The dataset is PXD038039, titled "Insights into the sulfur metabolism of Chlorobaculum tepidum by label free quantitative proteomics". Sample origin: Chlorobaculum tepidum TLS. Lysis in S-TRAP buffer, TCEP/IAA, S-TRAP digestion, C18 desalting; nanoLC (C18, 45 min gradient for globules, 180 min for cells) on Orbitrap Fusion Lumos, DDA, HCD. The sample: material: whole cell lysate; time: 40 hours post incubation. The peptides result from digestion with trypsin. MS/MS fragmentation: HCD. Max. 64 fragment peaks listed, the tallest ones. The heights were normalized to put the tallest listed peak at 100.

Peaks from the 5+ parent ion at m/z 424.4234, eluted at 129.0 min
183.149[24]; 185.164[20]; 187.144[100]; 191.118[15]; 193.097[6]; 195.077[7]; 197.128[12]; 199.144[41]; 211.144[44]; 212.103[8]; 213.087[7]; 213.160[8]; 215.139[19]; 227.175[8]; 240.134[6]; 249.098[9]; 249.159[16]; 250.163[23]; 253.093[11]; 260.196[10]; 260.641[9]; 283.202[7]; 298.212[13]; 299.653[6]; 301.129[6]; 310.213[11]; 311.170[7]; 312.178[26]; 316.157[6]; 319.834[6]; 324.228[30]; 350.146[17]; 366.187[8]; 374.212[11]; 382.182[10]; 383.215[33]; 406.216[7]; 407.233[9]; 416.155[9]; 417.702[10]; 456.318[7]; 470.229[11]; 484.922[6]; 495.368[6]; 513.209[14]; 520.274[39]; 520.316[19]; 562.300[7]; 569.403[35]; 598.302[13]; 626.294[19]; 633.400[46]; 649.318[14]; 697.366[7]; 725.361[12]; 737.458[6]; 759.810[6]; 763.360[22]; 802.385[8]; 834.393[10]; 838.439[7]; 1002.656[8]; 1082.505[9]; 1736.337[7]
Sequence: VVVLPDHYIFTANEHAHR
Estimated confidence: 0.99
PTMs: none; Molecular formula: C97H144N28O26; Calculated mass: 2117.0807 Da; Explained intensity: 34%; Bond coverage: 10 of 17; Protein match: 3-isopropylmalate dehydratase, large subunit, putative (CT0614, Q8KER8); Taxon: Chlorobaculum tepidum; Precursor neutral mass: 2117.081 Da; Residues whose order the peaks leave open: L4-Y8, F10-T11, H17-R18
Annotation:
| m/z | ion |
|---|---|
| 312.18 | y2 |
| 383.22 | y3 |
| 520.27 | y4 |
| 260.64 | y4^2+ |
| 649.32 | y5 |
| 763.36 | y6 |
| 382.18 | y6^2+ |
| 834.39 | y7 |
| 417.70 | y7^2+ |
| 1082.51 | y9 |
| 598.30 | y10^2+ |
| 199.14 | b2 |
| 298.21 | b3 |
| 366.19 | y3-17 |
| 316.16 | y5-18^2+ |
| 310.21 | VLP internal |
| 350.15 | PDH internal |
| 416.16 | DHY internal |
| 513.21 | PDHY internal |
| 626.29 | PDHYI internal |